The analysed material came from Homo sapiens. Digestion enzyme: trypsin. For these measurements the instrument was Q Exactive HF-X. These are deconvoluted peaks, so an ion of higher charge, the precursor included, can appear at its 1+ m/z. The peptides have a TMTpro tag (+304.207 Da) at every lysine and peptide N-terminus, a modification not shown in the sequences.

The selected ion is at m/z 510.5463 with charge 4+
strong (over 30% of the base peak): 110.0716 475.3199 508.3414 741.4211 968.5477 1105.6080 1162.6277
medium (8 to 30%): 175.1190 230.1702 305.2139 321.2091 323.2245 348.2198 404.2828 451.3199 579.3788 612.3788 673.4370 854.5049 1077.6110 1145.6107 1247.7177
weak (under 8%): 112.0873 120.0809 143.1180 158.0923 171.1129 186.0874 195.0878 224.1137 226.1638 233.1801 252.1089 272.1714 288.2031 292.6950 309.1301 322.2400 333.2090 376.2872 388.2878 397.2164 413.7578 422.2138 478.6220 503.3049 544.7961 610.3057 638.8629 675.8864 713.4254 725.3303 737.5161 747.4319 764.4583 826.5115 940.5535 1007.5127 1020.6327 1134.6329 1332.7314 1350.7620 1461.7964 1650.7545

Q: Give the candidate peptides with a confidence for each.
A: VAHEINHGIGQAGK
P(correct): 0.99

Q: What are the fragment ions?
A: 110.0716 -> immonium H | 1162.6277 -> b8 | 968.5477 -> b6 | 508.3414 -> y2 | 475.3199 -> b2 | 741.4211 -> b4 | 1105.6080 -> b7 | 1077.6110 -> a7 | 612.3788 -> b3 | 451.3199 -> y1 | 579.3788 -> y3 | 305.2139 -> intact tag | 404.2828 -> b1 | 854.5049 -> b5 | 1145.6107 -> b8-NH3 | 764.4583 -> y5 | 226.1638 -> y1++ | 940.5535 -> a6 | 747.4319 -> y5-NH3 | 1332.7314 -> b10 | 143.1180 -> internal GI-CO | 195.0878 -> internal HG | 713.4254 -> a4 | 376.2872 -> a1 | 186.0874 -> internal GQ | 252.1089 -> internal NH | 171.1129 -> internal GI | 224.1137 -> internal NH-CO | 1134.6329 -> a8 | 309.1301 -> internal NHG | 422.2138 -> internal INHG | 826.5115 -> a5 | 158.0923 -> internal GQ-CO | 544.7961 -> b7-NH3++

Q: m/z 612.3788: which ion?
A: m/z 612.3788 is b3: the first 3 residues (VAH), charge 1+.